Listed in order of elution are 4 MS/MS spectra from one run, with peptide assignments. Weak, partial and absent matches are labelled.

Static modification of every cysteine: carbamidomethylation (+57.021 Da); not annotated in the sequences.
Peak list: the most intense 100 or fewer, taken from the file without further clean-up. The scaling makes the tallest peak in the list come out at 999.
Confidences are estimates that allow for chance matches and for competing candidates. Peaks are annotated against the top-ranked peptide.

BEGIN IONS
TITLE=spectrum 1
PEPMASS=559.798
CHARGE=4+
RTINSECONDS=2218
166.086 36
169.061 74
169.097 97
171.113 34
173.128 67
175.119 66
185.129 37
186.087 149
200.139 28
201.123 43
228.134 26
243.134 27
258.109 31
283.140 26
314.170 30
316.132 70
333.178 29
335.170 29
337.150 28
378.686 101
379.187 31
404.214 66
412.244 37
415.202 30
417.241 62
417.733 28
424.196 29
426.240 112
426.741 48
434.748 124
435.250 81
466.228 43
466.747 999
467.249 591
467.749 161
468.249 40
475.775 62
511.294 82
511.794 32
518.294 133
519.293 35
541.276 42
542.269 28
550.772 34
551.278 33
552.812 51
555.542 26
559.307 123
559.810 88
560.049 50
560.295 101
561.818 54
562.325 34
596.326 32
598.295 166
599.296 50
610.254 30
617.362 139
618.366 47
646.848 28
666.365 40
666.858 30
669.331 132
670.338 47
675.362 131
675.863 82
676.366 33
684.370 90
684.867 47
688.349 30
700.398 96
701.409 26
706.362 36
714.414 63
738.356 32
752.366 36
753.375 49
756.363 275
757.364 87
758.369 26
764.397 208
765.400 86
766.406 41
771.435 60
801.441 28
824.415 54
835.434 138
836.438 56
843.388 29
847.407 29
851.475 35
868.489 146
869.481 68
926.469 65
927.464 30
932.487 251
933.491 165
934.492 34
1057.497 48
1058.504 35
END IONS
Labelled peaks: -
Match: unassigned

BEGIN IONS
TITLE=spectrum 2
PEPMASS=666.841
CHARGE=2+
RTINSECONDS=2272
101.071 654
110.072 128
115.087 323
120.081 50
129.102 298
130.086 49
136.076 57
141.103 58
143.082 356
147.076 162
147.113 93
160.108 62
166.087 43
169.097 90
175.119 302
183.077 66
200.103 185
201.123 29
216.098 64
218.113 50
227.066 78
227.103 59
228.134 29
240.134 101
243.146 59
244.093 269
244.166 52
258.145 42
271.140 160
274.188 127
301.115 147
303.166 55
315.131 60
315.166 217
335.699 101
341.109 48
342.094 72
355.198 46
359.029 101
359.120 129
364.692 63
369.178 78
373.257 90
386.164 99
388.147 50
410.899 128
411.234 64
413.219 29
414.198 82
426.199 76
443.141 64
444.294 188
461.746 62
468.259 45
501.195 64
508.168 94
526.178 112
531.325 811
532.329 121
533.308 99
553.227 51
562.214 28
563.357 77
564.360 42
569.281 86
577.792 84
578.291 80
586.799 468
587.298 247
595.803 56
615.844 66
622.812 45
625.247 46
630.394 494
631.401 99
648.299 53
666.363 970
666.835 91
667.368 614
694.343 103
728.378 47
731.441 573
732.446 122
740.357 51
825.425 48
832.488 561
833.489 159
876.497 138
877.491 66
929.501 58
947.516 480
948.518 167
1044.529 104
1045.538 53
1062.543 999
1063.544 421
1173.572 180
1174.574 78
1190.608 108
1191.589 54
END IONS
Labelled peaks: 101.071 [imm. Q], 115.087 [a2], 143.082 [b2], 175.119 [y1], 200.103 [AQ internal], 216.098 [QD-CO internal], 240.134 [VSA-H2O internal], 243.146 [a3], 244.093 [QD internal], 258.145 [VSA internal], 271.140 [b3], 274.188 [y2], 315.131 [AQD internal], 373.257 [y3], 386.164 [b4], 444.294 [y4], 531.325 [y5], 532.329 [y5 isotope], 586.799 [y11-H2O++], 587.298 [y11-H2O++ isotope], 595.803 [y11++], 622.812 [y12-NH3++], 630.394 [y6], 631.401 [y6 isotope], 929.501 [y9-H2O], 947.516 [y9], 948.518 [y9 isotope], 1044.529 [y10-H2O], 1045.538 [y10-H2O isotope], 1062.543 [y10], 1063.544 [y10 isotope], 1173.572 [y11-NH3], 1174.574 [y11-NH3 isotope], 1190.608 [y11]
Match: AAQDETSVSAVVR
Estimated confidence: tentative, 55%
Also possible: AAQEDTSVSAVVR - doubtful, 20%

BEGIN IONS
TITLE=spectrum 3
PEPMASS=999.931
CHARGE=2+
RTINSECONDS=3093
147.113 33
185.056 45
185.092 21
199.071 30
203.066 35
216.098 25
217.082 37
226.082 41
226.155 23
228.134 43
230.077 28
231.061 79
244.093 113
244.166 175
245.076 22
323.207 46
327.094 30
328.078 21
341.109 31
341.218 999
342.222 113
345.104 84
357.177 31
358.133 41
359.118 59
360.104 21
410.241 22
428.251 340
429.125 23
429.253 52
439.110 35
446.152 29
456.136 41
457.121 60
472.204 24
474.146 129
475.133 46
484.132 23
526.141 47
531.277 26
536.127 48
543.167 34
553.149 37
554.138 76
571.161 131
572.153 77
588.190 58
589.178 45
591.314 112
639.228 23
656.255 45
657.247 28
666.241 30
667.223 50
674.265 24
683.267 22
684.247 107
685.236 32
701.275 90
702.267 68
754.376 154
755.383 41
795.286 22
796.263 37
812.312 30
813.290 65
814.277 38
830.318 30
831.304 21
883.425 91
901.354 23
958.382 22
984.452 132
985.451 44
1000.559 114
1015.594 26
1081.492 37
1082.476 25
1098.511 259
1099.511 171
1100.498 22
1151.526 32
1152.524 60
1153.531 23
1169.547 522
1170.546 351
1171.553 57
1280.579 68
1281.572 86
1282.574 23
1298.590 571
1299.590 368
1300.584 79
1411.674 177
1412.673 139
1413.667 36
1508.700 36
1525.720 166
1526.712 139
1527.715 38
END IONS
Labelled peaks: -
Match: none found

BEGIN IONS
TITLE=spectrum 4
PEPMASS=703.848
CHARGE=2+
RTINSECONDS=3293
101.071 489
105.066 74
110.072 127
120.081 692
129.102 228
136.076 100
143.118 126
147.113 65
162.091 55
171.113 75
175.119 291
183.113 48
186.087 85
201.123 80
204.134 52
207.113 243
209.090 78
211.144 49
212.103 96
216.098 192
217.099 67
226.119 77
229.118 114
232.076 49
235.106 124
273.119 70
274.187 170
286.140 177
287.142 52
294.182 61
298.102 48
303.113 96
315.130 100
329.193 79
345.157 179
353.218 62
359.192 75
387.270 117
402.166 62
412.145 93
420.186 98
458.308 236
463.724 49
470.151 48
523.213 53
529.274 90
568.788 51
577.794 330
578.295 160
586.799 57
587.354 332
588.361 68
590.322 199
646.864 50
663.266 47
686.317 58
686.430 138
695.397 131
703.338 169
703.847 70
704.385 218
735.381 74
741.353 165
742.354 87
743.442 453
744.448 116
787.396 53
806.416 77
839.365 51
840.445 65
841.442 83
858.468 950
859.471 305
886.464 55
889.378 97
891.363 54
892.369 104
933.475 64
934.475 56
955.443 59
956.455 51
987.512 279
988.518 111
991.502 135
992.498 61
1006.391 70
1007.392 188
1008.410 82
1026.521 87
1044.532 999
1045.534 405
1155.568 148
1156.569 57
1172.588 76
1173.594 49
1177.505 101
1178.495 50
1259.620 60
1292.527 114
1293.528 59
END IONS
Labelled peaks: 101.071 [imm. Q], 175.119 [y1], 232.076 [b2], 303.113 [b3], 359.192 [y7-H2O++], 703.847 [precursor++], 735.381 [y7], 806.416 [y8], 991.502 [y10], 992.498 [y10 isotope]
Match: ACALGQASASIMAR
Estimated confidence: leaning, 70%

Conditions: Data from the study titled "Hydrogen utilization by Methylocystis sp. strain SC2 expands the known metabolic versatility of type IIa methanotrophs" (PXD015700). The sample was taken from Methylocystis hydrogenophila. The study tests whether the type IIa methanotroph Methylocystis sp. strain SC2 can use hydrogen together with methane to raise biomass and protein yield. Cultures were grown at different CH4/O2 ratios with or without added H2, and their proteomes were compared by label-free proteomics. Conditions of this sample: strain: SC2; material: cells. Peptides were produced with trypsin as the protease. Instrument | Q Exactive.